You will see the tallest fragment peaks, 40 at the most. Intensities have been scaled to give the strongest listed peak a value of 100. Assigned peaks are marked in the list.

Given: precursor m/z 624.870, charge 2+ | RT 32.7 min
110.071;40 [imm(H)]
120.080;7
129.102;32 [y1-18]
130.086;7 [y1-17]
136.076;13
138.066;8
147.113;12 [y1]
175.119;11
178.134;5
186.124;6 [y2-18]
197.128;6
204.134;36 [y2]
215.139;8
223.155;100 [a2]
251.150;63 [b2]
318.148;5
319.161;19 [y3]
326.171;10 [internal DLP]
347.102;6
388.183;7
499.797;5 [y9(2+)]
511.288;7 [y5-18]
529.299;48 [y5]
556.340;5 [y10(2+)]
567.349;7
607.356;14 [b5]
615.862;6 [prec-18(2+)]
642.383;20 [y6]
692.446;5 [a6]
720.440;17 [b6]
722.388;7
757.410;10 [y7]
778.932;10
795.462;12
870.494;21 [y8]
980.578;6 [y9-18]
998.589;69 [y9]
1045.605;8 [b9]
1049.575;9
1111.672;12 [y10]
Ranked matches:
* HIKLDLPLDGK | firm
Molecular formula: C57H97N15O16
Calculated mass: 1247.7238 Da

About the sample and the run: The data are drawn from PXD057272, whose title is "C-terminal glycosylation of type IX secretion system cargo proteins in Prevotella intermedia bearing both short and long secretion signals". Species sampled: Prevotella intermedia ATCC 25611 = DSM 20706. Sample details: strain: ATCC 25611; medium: brain-heart infusion and tryptic soy broth with hemin, vitamin K and cysteine; time: 24 h growth. enzyme=trypsin. For these measurements the instrument was Orbitrap Fusion Lumos.